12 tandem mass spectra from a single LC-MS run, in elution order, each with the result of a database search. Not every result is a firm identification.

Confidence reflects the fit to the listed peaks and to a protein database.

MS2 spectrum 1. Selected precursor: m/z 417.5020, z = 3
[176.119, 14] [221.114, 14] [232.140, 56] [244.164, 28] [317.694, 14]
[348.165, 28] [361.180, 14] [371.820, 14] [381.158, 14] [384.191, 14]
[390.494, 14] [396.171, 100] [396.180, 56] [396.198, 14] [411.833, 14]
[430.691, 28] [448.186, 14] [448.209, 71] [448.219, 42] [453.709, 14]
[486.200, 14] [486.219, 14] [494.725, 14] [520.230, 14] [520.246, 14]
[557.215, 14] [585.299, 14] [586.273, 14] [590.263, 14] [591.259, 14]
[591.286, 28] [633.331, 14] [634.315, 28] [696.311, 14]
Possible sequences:
  M[Oxidation]DQM[Oxidation]QHSEGR 99%
PTMs: oxidation on M1 and oxidation on M4 | Molecular formula: C46H75N17O20S2 | Observed mass: 1249.484 Da
Labelled peaks:
396.171  precursor-CH4SO^3
232.140  y2
448.219  y4
348.165  y6-H2O^2
430.691  y7^2
361.180  y3
411.833  precursor-NH3^3
486.200  y8-NH3^2
494.725  y8^2
696.311  y6-NH3

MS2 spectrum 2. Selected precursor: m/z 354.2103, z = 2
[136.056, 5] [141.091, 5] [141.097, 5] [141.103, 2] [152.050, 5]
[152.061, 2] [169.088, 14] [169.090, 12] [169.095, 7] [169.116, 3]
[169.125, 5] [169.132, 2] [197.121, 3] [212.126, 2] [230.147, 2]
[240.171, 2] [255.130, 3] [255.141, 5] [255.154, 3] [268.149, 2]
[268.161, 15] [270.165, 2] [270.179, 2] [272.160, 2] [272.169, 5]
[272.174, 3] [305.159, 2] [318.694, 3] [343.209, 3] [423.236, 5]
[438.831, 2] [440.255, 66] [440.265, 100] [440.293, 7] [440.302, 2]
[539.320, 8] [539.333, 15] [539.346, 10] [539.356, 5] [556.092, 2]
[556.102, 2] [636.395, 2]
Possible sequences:
  APVPAPR 90%
PTMs: none | Molecular formula: C32H54N10O8 | Observed mass: 706.406 Da
Labelled peaks:
440.265  y4
268.161  b3
539.333  y5
169.095  b2
423.236  y4-NH3
255.141  y2-NH3
272.174  y2
318.694  y6^2
343.209  y3
141.103  a2
240.171  a3
270.165  y5^2
636.395  y6

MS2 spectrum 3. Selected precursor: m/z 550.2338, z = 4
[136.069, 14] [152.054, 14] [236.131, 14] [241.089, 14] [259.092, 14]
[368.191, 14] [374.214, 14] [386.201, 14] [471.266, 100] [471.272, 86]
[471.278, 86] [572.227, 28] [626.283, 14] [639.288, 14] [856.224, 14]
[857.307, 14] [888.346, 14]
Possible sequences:
  KGAEEEEDGS[Phospho]EEEEVPAQR 90%
PTMs: phosphorylation on S10 | Molecular formula: C84H133N24O43P | Taxon: Chlamydomonas reinhardtii | Observed mass: 2196.906 Da
Labelled peaks:
471.266  y4
572.227  b11-H3PO4^2
259.092  int(EE)
368.191  b4-H2O
374.214  y3
386.201  b4
626.283  b6-H2O
888.346  b8

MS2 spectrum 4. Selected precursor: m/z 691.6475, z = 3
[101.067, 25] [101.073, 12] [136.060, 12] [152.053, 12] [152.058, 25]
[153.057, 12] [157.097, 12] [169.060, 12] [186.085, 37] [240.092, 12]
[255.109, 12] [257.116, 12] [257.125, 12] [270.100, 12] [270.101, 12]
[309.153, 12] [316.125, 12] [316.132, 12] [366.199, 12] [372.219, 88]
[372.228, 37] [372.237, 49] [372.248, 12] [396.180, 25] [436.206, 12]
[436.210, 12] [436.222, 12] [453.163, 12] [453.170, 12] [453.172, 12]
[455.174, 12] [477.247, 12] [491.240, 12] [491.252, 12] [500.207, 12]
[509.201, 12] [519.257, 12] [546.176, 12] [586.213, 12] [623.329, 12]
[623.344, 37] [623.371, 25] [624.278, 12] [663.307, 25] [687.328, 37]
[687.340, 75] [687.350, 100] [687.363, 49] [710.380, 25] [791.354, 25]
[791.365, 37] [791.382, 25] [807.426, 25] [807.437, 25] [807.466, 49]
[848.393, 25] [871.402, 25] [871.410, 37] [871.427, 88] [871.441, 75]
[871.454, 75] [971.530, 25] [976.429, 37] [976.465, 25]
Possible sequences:
  GQPGDGS[Phospho]GPLQQPSPAM[Oxidation]PGAK 80%
  GQPGDGSGPLQQPS[Phospho]PAM[Oxidation]PGAK 10%
Taxon: Chlamydomonas reinhardtii | Observed mass: 2071.921 Da
Labelled peaks under the best match:
687.350  y7
871.427  y9
186.085  b2
372.228  y4
710.380  y8-CH4SO
807.437  y9-CH4SO
848.393  b10-H3PO4
976.465  b11-H3PO4
169.060  b2-NH3
316.132  int(PAM[Oxidation])
436.222  y9^2
491.240  y10-H2O^2
519.257  y5

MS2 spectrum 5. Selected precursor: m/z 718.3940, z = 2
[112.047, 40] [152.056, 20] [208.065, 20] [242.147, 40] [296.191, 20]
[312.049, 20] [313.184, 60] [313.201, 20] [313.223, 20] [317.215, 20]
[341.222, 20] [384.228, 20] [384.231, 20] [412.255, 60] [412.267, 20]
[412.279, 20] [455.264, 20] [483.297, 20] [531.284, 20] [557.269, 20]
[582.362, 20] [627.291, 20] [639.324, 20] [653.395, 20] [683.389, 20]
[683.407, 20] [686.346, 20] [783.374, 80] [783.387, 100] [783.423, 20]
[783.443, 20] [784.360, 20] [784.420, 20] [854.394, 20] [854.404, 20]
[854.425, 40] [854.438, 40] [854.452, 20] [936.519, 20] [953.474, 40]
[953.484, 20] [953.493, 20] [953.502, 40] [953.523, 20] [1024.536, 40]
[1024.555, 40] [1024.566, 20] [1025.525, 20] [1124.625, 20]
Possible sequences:
  AAVAVAVAPGGGGAPDR 90%
PTMs: none | Molecular formula: C61H102N20O20 | Taxon: Chlamydomonas reinhardtii | Observed mass: 1434.773 Da
Labelled peaks:
783.374  y9
313.184  b4
412.255  b5
242.147  b3
1024.536  y12
483.297  b6
582.362  b7
653.395  b8
854.404  y10
953.484  y11

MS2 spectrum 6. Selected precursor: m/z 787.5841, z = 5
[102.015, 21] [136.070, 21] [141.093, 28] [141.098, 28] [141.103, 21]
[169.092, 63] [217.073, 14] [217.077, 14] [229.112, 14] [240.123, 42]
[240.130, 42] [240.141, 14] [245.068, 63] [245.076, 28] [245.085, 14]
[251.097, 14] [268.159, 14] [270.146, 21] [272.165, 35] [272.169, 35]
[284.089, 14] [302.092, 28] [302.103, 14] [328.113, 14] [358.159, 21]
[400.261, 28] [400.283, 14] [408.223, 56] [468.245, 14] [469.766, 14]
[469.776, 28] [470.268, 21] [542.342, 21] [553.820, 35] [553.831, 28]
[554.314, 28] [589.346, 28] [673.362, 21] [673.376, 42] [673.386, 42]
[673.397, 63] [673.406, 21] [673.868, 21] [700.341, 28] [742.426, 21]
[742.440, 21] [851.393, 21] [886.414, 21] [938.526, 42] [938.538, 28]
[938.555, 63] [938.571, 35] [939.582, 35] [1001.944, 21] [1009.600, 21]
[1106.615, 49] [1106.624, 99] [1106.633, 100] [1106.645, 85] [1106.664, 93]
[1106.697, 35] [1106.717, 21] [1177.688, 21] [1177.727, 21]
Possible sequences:
  KNAGRPPVDADYDEGDADDELDETPAAPAPVAEAAKPR 90%
PTMs: none | Molecular formula: C166H257N47O64 | Taxon: Chlamydomonas reinhardtii | Observed mass: 3932.884 Da
Labelled peaks:
1106.633  y11
408.223  int(PAAPA)
673.386  y14^2
272.169  y2
553.820  y11^2
400.261  y3
469.776  y9^2
589.346  y12^2
700.341  b13^2
938.538  y9
270.146  int(TPA)
358.159  int(DEL)
542.342  y5
742.426  y7
886.414  b17^2
1177.688  y12
468.245  int(PVAEA)

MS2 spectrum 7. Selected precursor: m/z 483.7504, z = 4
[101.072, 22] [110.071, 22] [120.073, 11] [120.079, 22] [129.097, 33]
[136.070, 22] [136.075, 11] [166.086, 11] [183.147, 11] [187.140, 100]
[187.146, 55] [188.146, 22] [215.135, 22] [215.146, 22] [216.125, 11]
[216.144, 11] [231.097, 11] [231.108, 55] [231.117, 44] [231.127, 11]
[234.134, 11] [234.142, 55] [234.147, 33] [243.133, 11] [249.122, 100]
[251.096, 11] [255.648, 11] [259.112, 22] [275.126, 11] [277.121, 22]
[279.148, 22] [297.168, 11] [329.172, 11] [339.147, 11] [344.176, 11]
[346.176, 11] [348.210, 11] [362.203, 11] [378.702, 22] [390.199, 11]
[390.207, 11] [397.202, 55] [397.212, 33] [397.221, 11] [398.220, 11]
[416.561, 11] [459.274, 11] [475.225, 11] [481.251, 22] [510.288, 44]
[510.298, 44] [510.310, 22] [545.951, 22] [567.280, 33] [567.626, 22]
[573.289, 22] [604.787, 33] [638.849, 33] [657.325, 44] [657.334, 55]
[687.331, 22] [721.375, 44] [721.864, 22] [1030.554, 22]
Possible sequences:
  TLEFPIHHSNVM[Oxidation]LYSK 99%
PTMs: oxidation on M12 | Molecular formula: C88H134N22O25S | Taxon: Chlamydomonas reinhardtii | Observed mass: 1930.972 Da
Labelled peaks:
187.146  a2
510.288  y4
657.325  y5
721.375  y12^2
234.147  y2
397.212  y3
110.071  imm. H
120.079  imm. F
215.135  b2
378.702  y6^2
481.251  y12^3
573.289  y14^3
136.075  imm. Y
255.648  y4^2
297.168  y5-CH4SO^2
329.172  y5^2
344.176  b3

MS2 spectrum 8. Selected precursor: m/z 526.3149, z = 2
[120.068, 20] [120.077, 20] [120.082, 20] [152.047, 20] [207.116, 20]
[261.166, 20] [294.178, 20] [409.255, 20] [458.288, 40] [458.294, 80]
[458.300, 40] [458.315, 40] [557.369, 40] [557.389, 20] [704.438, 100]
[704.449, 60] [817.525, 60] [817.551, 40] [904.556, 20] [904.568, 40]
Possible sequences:
  FSLFVPTIK 99%
PTMs: none | Molecular formula: C53H82N10O12 | Taxon: Chlamydomonas reinhardtii | Observed mass: 1050.615 Da
Labelled peaks:
704.438  y6
817.525  y7
458.300  y4
557.369  y5
120.082  imm. F
207.116  a2
904.556  y8

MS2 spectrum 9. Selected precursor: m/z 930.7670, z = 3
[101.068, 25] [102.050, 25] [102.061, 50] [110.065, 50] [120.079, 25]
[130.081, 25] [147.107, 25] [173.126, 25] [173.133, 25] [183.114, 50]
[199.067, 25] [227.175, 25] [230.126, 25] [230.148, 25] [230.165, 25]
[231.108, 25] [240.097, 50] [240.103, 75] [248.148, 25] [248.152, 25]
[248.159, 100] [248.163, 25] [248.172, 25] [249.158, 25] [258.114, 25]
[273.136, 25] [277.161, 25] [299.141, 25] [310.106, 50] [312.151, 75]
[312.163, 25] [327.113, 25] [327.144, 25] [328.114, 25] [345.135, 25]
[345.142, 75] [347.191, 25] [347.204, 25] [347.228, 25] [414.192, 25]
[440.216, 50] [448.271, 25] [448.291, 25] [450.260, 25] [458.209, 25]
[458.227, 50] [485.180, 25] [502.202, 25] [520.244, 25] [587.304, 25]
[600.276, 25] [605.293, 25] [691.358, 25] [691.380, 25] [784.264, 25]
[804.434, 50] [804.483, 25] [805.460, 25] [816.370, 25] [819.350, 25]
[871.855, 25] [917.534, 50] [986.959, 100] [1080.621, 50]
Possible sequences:
  LSEQFDT[Phospho]EDEEGLHYILQDTVTK 40%
  LS[Phospho]EQFDTEDEEGLHYILQDTVTK 30%
  LSEQFDTEDEEGLHY[Phospho]ILQDTVTK 15%
Taxon: Chlamydomonas reinhardtii | Observed mass: 2789.279 Da
Labelled peaks under the best match:
248.159  y2
986.959  y17-H3PO4^2
312.151  b3-H2O
183.114  b2-H2O
440.216  b4-H2O
458.227  b4
804.434  y7
917.534  y8
120.079  imm. F
173.126  a2
230.148  y2-H2O
347.228  y3
448.271  y4
450.260  y8-H2O^2
605.293  b5
691.358  y6

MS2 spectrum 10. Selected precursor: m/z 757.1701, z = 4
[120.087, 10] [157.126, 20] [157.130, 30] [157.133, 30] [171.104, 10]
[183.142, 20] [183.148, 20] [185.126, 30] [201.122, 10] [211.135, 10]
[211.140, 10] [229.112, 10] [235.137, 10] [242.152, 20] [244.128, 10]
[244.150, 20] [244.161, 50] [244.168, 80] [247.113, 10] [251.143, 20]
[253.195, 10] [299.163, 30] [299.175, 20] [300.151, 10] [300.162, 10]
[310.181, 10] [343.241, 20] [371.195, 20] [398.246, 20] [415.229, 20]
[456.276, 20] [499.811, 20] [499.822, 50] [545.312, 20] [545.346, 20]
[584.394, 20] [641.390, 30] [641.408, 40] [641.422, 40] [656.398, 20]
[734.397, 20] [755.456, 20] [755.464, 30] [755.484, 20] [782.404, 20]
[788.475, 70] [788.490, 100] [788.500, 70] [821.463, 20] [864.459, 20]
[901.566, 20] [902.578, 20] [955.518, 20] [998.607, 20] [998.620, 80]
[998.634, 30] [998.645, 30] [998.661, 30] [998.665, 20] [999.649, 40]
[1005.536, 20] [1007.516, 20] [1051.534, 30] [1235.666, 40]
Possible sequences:
  AIIDAIHSGELDKAEYVTTPIFGLQVPK 90%
PTMs: none | Molecular formula: C139H221N33O42 | Taxon: Chlamydomonas reinhardtii | Observed mass: 3024.651 Da
Labelled peaks:
244.168  y2
788.475  y7
157.133  a2
185.126  b2
641.390  y6
299.175  int(GLQ)
343.241  y3
499.811  y9^2
782.404  b15^2
821.463  b8
901.566  y8
998.607  y9
1005.536  b19-H2O^2
1007.516  b10

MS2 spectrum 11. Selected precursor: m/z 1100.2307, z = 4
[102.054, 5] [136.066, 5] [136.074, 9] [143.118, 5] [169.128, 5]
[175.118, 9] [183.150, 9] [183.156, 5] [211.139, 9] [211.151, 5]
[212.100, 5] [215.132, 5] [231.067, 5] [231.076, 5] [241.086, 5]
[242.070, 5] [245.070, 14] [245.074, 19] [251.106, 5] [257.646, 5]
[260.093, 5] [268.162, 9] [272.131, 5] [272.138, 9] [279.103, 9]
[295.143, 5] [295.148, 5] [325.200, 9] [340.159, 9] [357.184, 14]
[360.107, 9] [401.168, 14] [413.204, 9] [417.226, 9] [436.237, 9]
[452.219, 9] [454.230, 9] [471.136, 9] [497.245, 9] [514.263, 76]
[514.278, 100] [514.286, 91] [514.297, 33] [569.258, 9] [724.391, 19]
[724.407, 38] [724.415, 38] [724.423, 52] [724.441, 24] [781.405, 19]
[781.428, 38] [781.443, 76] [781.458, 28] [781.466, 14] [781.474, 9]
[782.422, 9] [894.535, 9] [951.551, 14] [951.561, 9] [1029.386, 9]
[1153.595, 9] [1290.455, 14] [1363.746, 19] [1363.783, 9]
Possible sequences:
  RVS[Phospho]DEDDDDYDEEDDELAELGLDDDAPLSDGLGPIPGANR 80%
  RVSDEDDDDY[Phospho]DEEDDELAELGLDDDAPLSDGLGPIPGANR 10%
Taxon: Chlamydomonas reinhardtii | Observed mass: 4396.894 Da
Labelled peaks under the best match:
514.278  y5
724.407  y7
781.428  y8
1363.746  y14
401.168  int(GLDD)
951.551  y10
136.074  imm. Y
175.118  y1
272.138  y2-NH3
325.200  b3-H3PO4
360.107  int(DED)
413.204  int(PLSD)
417.226  y4
497.245  y5-NH3
569.258  b5-H3PO4
1029.386  b9-H3PO4
1153.595  y12
102.054  imm. E

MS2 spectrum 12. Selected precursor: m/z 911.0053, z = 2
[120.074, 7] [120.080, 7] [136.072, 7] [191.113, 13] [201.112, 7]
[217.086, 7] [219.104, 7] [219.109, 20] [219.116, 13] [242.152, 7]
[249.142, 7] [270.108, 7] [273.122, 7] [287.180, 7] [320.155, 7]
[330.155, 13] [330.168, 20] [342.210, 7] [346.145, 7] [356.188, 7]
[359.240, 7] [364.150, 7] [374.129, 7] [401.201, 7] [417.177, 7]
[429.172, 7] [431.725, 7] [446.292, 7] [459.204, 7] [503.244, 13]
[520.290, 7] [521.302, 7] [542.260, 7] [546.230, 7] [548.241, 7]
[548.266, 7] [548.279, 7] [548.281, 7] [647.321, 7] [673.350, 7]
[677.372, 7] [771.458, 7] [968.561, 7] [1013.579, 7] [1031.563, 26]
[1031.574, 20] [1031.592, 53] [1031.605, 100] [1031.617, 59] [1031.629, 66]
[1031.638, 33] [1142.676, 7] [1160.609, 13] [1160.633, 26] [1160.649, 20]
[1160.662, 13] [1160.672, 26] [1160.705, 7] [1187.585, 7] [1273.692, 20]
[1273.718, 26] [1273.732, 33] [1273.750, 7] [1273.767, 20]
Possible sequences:
  AFTDLLEPYGILEIAR 90%
PTMs: none | Molecular formula: C85H133N19O25 | Taxon: Chlamydomonas reinhardtii | Observed mass: 1819.996 Da
Labelled peaks:
1031.592  y9
1160.633  y10
1273.718  y11
219.116  b2
120.080  imm. F
320.155  b3
342.210  y3-NH3
359.240  y3
417.177  b4-H2O
548.266  b5
771.458  y7
1013.579  y9-H2O

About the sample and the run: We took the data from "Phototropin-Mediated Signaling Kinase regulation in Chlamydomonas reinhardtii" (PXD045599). The specimen is from Chlamydomonas reinhardtii. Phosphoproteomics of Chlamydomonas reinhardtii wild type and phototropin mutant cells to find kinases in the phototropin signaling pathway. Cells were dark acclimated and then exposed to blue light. Proteins were digested with trypsin. Spectra from TripleTOF 5600.